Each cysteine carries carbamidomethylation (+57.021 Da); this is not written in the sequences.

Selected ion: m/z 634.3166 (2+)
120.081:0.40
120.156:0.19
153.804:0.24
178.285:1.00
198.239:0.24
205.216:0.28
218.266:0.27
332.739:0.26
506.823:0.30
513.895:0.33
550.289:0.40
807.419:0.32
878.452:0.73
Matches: {"FNQAGSLGASTSK": "90%"}
Mods: none
Error: -1.4 ppm
Source protein: Peroxisomal biogenesis factor 3 (Pex3, Q9VUL8)
Neutral mass: 1266.619 Da
Stretches of unproven order: F1-Q3, G5-L7, G8-K13
Peak annotations:
* 550.289 = y6
* 807.419 = y9 +GSL
* 878.452 = y10 +A
* 120.081 = immonium F

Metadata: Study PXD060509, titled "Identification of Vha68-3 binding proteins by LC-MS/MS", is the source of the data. organism=Drosophila melanogaster. The protease used was trypsin. Source instrument: Orbitrap Fusion Lumos. Peaks come from MaxQuant's processed lists, in which most multiply charged fragments are given as 1+.